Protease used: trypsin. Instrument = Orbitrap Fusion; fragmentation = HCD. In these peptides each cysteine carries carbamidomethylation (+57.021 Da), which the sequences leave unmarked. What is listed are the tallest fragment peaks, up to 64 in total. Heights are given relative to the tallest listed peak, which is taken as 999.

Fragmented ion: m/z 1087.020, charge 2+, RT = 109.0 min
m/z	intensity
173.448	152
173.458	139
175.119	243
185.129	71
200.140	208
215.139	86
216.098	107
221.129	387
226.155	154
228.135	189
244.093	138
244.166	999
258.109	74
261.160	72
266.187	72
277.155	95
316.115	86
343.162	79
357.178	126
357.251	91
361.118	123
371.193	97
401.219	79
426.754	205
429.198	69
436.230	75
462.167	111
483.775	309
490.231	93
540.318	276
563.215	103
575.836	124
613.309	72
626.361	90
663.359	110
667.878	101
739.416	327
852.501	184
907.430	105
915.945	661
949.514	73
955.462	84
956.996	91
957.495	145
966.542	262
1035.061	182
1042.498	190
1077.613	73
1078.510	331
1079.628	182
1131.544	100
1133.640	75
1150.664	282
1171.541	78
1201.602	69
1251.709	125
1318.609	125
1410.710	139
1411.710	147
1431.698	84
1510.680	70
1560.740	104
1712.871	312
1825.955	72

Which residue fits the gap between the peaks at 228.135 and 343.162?
Here the gap is 115.027, a match for aspartate (D) with its residue mass of 115.027.

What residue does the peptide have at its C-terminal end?
R, that is, arginine.

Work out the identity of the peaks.
y1 175.119
a2 200.140
b2 228.135
b3 343.162
int ENI 357.178
y3 436.230
b5 613.309
y5 663.359
y14-NH3++ 907.430
y14++ 915.945
y7 955.462
y8 1042.498
precursor-NH3++ 1078.510
b9 1131.544
y9 1171.541
y10 1318.609
y11 1431.698
b12 1510.680
y12 1560.740

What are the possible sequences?
NIDNRELFESYENIFNR (0.99)

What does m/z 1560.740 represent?
m/z: 1560.740 | Ion: y12 | Description: the last 12 residues (ELFESYENIFNR), charge 1+

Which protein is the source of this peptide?
Uncharacterized protein (HMPREF0397_1798, D5RF13), residues 70 to 86.

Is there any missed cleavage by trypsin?
Yes: after R5 (1 in all).

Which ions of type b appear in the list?
b2, b3, b5, b9 and b12.